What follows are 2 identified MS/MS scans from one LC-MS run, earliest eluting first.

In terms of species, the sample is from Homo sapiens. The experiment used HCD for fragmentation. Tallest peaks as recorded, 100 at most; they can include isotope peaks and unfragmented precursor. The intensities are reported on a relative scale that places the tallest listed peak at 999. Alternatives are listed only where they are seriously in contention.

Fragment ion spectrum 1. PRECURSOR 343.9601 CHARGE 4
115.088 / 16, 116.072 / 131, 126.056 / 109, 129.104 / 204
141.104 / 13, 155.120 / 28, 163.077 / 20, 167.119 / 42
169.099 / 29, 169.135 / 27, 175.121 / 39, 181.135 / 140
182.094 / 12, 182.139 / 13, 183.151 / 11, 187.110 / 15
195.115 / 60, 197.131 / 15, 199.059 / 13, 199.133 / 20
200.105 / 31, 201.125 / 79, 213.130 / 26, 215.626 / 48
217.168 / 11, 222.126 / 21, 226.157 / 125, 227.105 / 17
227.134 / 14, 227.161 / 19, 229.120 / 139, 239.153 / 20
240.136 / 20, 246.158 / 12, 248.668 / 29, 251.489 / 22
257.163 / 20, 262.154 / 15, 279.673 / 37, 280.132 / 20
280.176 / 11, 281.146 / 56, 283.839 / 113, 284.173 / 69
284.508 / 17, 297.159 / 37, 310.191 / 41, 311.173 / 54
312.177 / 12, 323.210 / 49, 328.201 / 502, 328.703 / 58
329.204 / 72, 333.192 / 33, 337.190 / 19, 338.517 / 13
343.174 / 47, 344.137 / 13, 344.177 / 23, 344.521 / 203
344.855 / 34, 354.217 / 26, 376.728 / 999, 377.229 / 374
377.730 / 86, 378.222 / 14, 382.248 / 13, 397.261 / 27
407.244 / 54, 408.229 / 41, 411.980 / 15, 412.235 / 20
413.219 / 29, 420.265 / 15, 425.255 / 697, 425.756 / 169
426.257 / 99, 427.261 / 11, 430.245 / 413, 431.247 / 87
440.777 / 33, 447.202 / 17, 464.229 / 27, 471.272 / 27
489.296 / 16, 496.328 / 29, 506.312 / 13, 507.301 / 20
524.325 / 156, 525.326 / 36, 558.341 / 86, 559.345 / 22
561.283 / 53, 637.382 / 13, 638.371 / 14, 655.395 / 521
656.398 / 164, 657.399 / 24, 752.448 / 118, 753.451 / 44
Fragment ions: 175.121 is y1 +R | 262.154 is y2 +S | 333.192 is y3 +A | 430.245 is y4 +P | 215.626 is y4^2 | 558.341 is y5 +K | 279.673 is y5^2 | 655.395 is y6 +P | 752.448 is y7 +P | 376.728 is y7^2 | 251.489 is y7^3 | 283.839 is y8^3 +P | 257.163 is b2 +KQ | 328.201 is b3 +A | 425.255 is b4 +P | 213.130 is b4^2 | 524.325 is b5 +V | 412.235 is y4-H2O | 413.219 is y4-NH3 | 637.382 is y6-H2O | 638.371 is y6-NH3 | 239.153 is b2-H2O | 240.136 is b2-NH3 | 310.191 is b3-H2O | 311.173 is b3-NH3 | 407.244 is b4-H2O | 408.229 is b4-NH3 | 506.312 is b5-H2O | 507.301 is b5-NH3 | 397.261 is a4 | 496.328 is a5 | 141.104 is internal AP-CO | 167.119 is internal PP-CO | 169.099 is internal AP | 169.135 is internal PV-CO | 195.115 is internal PP | 197.131 is internal PV | 200.105 is internal QA | 226.157 is internal PK | 297.159 is internal QAP | 323.210 is internal PPK | 420.265 is internal PPPK | 227.161 is internal PK isotope | 280.176 is y5^2 isotope | 284.173 is y8^3 isotope | 284.508 is y8^3 2nd isotope | 312.177 is b3-NH3 isotope | 329.204 is b3 isotope | 377.229 is y7^2 isotope | 377.730 is y7^2 2nd isotope | 426.257 is b4 isotope | 427.261 is b4 2nd isotope | 431.247 is y4 isotope | 525.326 is b5 isotope | 559.345 is y5 isotope | 656.398 is y6 isotope | 657.399 is y6 2nd isotope | 753.451 is y7 isotope
Candidate: KQAPVPPPKPASR
Confidence in the match: 99%
Also possible: none
Backbone bonds with an ion: 11 of 12; Residues the ladder does not order: K1-Q2

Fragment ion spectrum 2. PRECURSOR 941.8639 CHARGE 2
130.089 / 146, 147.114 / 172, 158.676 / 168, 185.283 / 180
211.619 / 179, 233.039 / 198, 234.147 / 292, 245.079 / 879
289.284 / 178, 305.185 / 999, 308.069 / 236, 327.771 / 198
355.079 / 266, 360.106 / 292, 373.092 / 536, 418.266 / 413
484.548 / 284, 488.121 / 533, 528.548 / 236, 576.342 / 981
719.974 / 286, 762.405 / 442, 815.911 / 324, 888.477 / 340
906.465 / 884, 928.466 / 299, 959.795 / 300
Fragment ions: 147.114 is y1 +K | 234.147 is y2 +S | 305.185 is y3 +A | 418.266 is y4 +L | 576.342 is y6 +SA | 762.405 is y8 +GE | 906.465 is y10 +GS | 245.079 is b2 +ED | 130.089 is y1-NH3 | 360.106 is internal DED
Candidate: EDEDEDEDGSGESALASK
Confidence in the match: 90%
Also possible: none
Backbone bonds with an ion: 8 of 17; Residues the ladder does not order: E1-D2, E3-D8, G9-S10, G11-E12, S13-A14